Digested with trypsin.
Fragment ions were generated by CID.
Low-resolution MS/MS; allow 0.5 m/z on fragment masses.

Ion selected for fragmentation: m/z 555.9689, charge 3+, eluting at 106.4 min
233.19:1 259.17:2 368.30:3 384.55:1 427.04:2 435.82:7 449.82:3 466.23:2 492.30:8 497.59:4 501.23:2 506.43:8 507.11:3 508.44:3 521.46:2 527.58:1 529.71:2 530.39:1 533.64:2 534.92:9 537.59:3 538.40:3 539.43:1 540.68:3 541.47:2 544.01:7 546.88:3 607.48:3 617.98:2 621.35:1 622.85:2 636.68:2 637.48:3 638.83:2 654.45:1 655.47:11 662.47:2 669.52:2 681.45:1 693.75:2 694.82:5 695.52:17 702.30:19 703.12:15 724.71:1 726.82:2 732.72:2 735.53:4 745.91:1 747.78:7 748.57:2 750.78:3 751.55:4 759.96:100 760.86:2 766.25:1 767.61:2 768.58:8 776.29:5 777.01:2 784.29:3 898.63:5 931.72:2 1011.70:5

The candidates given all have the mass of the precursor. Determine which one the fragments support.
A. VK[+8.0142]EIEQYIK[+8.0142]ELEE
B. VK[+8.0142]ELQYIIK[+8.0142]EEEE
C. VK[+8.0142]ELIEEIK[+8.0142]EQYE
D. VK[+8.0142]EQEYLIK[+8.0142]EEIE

VK[+8.0142]EIEQYIK[+8.0142]ELEE, labeled A. Looking at matched b and y ions, we get 17 for A, 5 for B, 3 for C and 11 for D.

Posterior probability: 0.99
Ions assigned: 368.30 b6++ | 449.82 b7++ | 506.43 b8++ | 607.48 b5 | 637.48 y5-H2O | 655.47 y5 | 695.52 b11++ | 735.53 b6 | 759.96 b12++ | 768.58 y6 | 898.63 b7 | 931.72 y7 | 1011.70 b8